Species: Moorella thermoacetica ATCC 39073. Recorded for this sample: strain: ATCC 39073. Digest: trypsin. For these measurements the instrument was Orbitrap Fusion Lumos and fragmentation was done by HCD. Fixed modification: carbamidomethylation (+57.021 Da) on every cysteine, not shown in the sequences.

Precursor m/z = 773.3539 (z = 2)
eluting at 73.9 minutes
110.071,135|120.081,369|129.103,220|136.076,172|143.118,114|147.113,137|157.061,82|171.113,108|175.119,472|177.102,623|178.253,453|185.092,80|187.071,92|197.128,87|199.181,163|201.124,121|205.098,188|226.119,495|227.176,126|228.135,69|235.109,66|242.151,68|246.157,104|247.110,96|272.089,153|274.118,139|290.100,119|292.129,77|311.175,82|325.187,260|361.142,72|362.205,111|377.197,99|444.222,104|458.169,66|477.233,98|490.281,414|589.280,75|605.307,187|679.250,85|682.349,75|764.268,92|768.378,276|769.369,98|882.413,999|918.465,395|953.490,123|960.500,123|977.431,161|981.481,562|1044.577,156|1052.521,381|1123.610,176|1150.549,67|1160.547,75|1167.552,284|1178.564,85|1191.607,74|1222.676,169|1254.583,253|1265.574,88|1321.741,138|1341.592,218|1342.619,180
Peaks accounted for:
175.119	y1
246.157	y2
377.197	y3
490.281	y4
605.307	y5
768.378	y6
882.413	y7
981.481	y8
1052.521	y9
1167.552	y10
1254.583	y11
205.098	b2
292.129	b3
274.118	b3-H2O
177.102	a2
143.118	int(AV-CO)
171.113	int(AV)
187.071	int(DA)
235.109	int(FS)
272.089	int(SSD-H2O)
290.100	int(SSD)
120.081	immonium F
136.076	immonium Y
Best candidate: GFSSDAVNYDLMAR
Probability correct: 99%
Modified residues: none
Calculated monoisotopic mass: 1544.6929 Da
Precursor error: +0.2 ppm
Explained intensity: 52%
Bond coverage: 12 of 13
Stretches of unproven order: G1-F2